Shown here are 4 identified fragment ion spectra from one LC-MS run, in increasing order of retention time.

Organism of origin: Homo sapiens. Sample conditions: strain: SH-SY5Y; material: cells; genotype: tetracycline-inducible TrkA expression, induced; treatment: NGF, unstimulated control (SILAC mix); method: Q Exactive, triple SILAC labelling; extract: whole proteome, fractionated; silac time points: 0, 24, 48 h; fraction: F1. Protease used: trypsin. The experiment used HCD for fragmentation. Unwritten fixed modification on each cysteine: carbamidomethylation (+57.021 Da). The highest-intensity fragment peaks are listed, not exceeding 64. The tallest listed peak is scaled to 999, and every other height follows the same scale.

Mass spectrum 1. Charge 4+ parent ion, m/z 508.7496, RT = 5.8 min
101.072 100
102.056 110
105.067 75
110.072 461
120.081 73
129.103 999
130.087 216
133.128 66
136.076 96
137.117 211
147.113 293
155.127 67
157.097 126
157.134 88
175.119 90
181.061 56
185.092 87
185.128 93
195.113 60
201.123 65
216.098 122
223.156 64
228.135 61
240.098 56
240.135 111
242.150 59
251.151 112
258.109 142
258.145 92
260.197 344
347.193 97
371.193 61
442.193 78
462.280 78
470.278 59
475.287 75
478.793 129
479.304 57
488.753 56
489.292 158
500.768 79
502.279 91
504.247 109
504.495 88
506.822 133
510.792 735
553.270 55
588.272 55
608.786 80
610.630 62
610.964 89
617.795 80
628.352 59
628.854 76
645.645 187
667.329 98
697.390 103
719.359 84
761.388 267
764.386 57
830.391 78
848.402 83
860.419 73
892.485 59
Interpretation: PSQEEKVEEKEEDKAEK
Probability correct: 0.99
Formula: C84H138N22O36
Calculated mass: 2030.9644 Da
Mass error: +2.4 ppm
Intensity explained: 40%
Taxon: Homo sapiens
Marked peaks: 101.07: immonium Q | 102.06: immonium E | 129.10: y1-H2O | 130.09: y1-NH3 | 147.11: y1 | 157.10: a2 | 185.09: b2 | 258.15: y2-H2O | 347.19: y3 | 442.19: b4 | 475.29: y4 | 488.75: y8 2+ | 504.25: p-H2O 4+ | 504.50: p-NH3 4+ | 553.27: y9 2+ | 608.79: y10-H2O 2+ | 617.80: y10 2+ | 645.65: y16 3+ | 667.33: y11 2+ | 719.36: y6 | 830.39: y7-H2O | 848.40: y7 | 860.42: y14 2+

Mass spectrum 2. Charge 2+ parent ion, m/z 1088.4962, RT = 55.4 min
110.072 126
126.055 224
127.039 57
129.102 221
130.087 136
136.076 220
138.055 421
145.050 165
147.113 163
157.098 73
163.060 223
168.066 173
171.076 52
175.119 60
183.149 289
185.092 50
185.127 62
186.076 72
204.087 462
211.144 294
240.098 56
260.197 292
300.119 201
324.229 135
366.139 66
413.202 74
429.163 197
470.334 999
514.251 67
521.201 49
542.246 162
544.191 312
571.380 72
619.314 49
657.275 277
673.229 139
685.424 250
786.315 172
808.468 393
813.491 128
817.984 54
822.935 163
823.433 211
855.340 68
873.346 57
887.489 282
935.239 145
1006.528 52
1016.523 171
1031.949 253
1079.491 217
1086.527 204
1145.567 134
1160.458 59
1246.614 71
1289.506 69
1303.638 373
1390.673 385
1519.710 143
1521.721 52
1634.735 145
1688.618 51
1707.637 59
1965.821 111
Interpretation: LPSDEDESGTEESDNTPLLK
Probability correct: 0.99
Formula: C89H142N22O41
Calculated mass: 2174.9703 Da
Mass error: +3.5 ppm
Intensity explained: 64%
Taxon: Homo sapiens
Marked peaks: 129.10: y1-H2O | 130.09: y1-NH3 | 147.11: y1 | 157.10: int(PS-CO) | 183.15: a2 | 185.09: int(PS) | 211.14: b2 | 260.20: y2 | 300.12: int(PSD) | 324.23: int(PLL) | 413.20: b4 | 429.16: int(PSDE) | 470.33: y4 | 514.25: a5 | 542.25: b5 | 544.19: int(PSDED) | 571.38: y5 | 657.28: b6 | 673.23: int(PSDEDE) | 685.42: y6 | 786.32: b7 | 855.34: b8-H2O | 873.35: b8 | 887.49: y8 | 1016.52: y9 | 1031.95: y19 2+ | 1079.49: p-H2O 2+ | 1145.57: y10 | 1160.46: b11 | 1246.61: y11 | 1289.51: b12 | 1303.64: y12 | 1390.67: y13 | 1519.71: y14 | 1634.74: y15 | 1965.82: y18

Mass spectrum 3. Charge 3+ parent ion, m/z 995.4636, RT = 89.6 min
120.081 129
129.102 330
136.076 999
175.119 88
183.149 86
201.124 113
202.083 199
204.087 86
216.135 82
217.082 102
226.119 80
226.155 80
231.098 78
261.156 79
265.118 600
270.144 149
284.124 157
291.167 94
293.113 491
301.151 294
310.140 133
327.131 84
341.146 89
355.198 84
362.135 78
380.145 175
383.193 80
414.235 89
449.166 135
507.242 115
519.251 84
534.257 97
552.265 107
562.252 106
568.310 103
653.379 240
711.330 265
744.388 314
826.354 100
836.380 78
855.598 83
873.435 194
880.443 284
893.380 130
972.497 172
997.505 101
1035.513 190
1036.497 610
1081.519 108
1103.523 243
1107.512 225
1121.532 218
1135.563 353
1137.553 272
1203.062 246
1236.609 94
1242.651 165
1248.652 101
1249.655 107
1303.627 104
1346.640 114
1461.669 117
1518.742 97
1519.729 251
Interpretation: YESSLYSQEYSKPADVTPLN[+0.9840]GFSEGSK
Probability correct: 0.90
Formula: C132H194N30O49
Calculated mass: 2983.3611 Da
Mass error: +2.6 ppm
Intensity explained: 53%
Taxon: Homo sapiens
Marked peaks: 120.08: immonium F | 129.10: y1-H2O | 136.08: immonium Y | 201.12: int(SL) | 216.14: y2-H2O | 217.08: int(ES) | 226.16: int(KP) | 265.12: a2 | 284.12: int(PAD) | 291.17: y3 | 293.11: b2 | 362.14: b3-H2O | 380.15: b3 | 383.19: int(PADV) | 449.17: b4-H2O | 507.24: y5 | 562.25: b5-H2O | 711.33: y7 | 826.35: y8 | 1036.50: y10 | 1121.53: y21 2+ | 1137.55: y11 | 1203.06: y22 2+ | 1236.61: y12 | 1346.64: y25 2+ | 1519.73: y15

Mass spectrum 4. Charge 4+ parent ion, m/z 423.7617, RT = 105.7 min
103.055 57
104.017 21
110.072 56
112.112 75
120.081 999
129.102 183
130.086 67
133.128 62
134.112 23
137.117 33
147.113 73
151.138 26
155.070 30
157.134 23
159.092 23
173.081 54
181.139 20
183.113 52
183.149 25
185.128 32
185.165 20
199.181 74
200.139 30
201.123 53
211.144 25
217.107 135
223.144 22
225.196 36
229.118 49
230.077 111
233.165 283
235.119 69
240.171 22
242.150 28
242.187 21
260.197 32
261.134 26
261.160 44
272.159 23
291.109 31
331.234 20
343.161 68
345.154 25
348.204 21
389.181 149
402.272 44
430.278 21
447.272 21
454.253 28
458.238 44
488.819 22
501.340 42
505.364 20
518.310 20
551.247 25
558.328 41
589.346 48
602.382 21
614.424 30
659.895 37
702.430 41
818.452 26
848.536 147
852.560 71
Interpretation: FILDNLKPHLVAALK
Probability correct: 0.99
Formula: C81H134N20O19
Calculated mass: 1691.0134 Da
Mass error: +2.5 ppm
Intensity explained: 65%
Taxon: Homo sapiens
Marked peaks: 110.07: immonium H | 120.08: immonium F | 129.10: y1-H2O | 130.09: y1-NH3 | 147.11: y1 | 157.13: int(AL-CO) | 185.13: int(AL) | 201.12: int(LD-CO) | 229.12: int(LD) | 230.08: int(DN) | 233.17: a2 | 235.12: int(PH) | 242.15: int(VAA) | 242.19: y2-H2O | 260.20: y2 | 261.16: b2 | 331.23: y3 | 343.16: int(LDN) | 348.20: int(PHL) | 402.27: y4 | 447.27: int(PHLV) | 488.82: y9 2+ | 501.34: y5 | 518.31: int(PHLVA) | 589.35: int(PHLVAA) | 602.38: y11 2+ | 614.42: y6 | 659.90: y12 2+ | 848.54: y8